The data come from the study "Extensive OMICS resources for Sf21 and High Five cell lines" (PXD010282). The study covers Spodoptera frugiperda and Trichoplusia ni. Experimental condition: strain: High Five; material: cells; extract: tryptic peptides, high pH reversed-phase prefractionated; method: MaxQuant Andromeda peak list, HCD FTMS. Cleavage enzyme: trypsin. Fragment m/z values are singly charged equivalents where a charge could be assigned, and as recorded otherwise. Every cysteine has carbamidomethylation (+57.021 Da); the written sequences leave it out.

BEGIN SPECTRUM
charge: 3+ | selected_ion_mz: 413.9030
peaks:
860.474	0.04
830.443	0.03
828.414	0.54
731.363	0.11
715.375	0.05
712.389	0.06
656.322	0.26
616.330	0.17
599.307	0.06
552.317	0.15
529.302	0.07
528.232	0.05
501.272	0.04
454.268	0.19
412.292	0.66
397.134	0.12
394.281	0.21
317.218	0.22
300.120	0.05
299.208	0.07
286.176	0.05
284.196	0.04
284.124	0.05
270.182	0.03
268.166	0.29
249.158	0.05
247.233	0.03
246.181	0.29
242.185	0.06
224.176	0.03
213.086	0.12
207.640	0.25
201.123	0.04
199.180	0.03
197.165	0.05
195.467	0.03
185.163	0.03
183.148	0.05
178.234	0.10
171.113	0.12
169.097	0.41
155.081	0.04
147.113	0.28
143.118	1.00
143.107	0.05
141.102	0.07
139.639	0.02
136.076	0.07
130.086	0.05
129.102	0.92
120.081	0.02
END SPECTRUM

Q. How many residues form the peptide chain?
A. 12 residues long.

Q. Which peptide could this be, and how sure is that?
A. GIKLPDSDPAVK [very strong, 99%]

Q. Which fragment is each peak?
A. 147.113 y1, 246.181 y2, 317.218 y3, 207.640 y4^2, 529.302 y5, 616.330 y6, 731.363 y7, 828.414 y8, 171.113 b2, 299.208 b3, 412.292 b4, 129.102 y1-H2O, 130.086 y1-NH3, 599.307 y6-NH3, 141.102 b3-H2O^2, 394.281 b4-H2O, 143.118 a2, 169.097 internal-PA, 213.086 internal-PD, 242.185 internal-IK, 268.166 internal-PAV, 284.124 internal-DPA, 300.120 internal-PDS, 454.268 internal-KLPD

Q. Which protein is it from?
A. 60S ribosomal protein L4 (LOC113508986, A0A7E5X5U8, Trichoplusia ni), residues 362 to 373.